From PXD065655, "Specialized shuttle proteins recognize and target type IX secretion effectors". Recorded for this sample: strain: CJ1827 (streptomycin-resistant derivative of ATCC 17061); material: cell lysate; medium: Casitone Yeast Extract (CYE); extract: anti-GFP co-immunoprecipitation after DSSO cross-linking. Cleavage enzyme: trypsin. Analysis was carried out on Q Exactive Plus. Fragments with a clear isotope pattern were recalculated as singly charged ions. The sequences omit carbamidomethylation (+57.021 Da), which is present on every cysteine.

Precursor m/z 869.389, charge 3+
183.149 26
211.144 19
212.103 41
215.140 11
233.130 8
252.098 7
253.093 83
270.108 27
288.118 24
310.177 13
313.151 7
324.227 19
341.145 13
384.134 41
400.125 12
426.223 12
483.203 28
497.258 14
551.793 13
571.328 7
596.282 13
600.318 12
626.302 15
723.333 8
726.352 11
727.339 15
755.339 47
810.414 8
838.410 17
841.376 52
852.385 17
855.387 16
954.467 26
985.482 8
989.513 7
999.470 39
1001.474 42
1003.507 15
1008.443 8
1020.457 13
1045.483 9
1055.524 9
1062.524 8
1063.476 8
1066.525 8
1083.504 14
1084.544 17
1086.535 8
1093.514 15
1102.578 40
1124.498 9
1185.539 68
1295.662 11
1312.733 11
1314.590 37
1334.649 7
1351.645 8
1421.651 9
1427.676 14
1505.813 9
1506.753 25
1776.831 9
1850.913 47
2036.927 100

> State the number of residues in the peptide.
22 amino acid residues.

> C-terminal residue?
Arginine (R)

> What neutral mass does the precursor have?
2605.145 Da, the result of (m/z minus 1.00728) times 3.

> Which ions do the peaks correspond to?
426.22 (y3) | 497.26 (y4) | 626.30 (y5) | 755.34 (y6) | 999.47 (y8) | 1185.54 (y9) | 1314.59 (y10) | 1427.68 (y11) | 1776.83 (y14) | 2036.93 (y16) | 1124.50 (y18++) | 288.12 (b3) | 270.11 (b3-H2O) | 341.15 (b4-H2O) | 723.33 (int(PYYDAL))

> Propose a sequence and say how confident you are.
1. EGTAPNPYYDALEWMIEEAHNR - secure